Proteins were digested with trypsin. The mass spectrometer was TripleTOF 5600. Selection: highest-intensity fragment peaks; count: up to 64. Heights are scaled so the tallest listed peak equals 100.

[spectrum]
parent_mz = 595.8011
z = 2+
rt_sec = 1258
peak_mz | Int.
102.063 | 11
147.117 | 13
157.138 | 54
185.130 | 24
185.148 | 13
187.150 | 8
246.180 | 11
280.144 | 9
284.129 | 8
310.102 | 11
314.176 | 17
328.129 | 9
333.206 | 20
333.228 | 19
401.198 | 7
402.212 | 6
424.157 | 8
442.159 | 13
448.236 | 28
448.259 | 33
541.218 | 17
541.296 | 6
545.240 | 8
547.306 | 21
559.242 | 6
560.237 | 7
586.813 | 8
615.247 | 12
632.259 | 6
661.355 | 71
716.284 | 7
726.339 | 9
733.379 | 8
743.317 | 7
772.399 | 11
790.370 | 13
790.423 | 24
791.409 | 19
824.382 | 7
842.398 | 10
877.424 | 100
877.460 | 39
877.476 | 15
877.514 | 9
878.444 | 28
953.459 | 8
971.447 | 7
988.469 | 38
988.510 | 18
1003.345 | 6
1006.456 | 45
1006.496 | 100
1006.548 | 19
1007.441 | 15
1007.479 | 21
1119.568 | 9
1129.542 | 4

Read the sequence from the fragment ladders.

For precursor m/z 595.8011 and charge 2+: neutral mass 1189.588 Da.

We read the y series from the C-terminus, starting from water plus a proton (19.018):
y1 147.117: +128.099 = K
y2 246.180: +99.063 = V
y3 333.206: +87.026 = S
y4 448.236: +115.030 = D
y5 547.306: +99.070 = V
y6 661.355: +114.049 = N
y8 877.424: +216.069 = tentatively D + T, or E + S, order unknown
y9 1006.456: +129.032 = E
Gap between the last y ion and the whole peptide (MH+): 184.14 = tentatively A + L/I, order unknown

Here is the b series, read from the N-terminus and starting from a proton (1.007):
b2 185.130: +184.123 = tentatively A + L/I, order unknown
b3 314.176: +129.046 = E
b4 401.198: +87.022 = S

Given the precursor mass, the b ion at 401.198 and the y ion at 661.355 break bonds that are 129.05 apart: E

What the steps support is (184.123 Da)ESENVDSVK; they leave the rest open.

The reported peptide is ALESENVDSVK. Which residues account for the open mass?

184.123: AL, 184.121 by calculation
Total: 1189.583 Da calculated, 1189.588 Da from the precursor.

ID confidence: high
Peak annotations: 147.117: y(1), 246.180: y(2), 333.206: y(3), 448.236: y(4), 547.306: y(5), 661.355: y(6), 790.370: y(7), 877.424: y(8), 1006.456: y(9), 1119.568: y(10), 185.130: b(2), 314.176: b(3), 401.198: b(4), 772.399: y(7)-H2O, 988.469: y(9)-H2O, 726.339: b(7)-NH3, 157.138: a(2), 586.813: p-H2O(2+)